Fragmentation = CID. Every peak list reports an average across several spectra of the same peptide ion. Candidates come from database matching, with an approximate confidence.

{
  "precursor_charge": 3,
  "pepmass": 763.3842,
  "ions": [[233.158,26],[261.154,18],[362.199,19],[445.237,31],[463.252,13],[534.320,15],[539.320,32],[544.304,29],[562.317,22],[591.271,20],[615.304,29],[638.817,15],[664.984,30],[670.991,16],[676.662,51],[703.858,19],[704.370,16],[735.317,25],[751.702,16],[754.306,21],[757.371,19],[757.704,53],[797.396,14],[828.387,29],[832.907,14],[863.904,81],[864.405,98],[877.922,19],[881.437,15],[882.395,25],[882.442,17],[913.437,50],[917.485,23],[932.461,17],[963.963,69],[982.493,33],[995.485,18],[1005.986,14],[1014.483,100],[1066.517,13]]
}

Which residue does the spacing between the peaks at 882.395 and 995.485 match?
Gap: 113.090 | Match: leucine or isoleucine (L/I) | Residue mass: 113.084

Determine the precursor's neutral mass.
First m/z − 1.00728, then × 3: 2287.131 Da.

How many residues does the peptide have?
21 residues long.

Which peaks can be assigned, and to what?
233.158: a2
261.154: b2
362.199: b3
445.237: b4-H2O
463.252: b4
534.320: a5
544.304: b5-H2O
562.317: b5
591.271: y5
676.662: y19^3+
703.858: b13^2+
704.370: b13^2+ M+1
735.317: y7
757.371: precursor-H2O^3+
757.704: precursor-NH3^3+
828.387: y15^2+
863.904: y16^2+
864.405: y8-H2O
881.437: y17-CH4SO^2+
882.395: y8
913.437: y17^2+
963.963: y18^2+
982.493: y19-CH4SO^2+
995.485: y9
1005.986: y19-NH3^2+
1014.483: y19^2+
1066.517: y10

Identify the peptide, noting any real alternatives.
FLTTVAESVHHALFGSPEAM[Oxidation]K
Estimated confidence: secure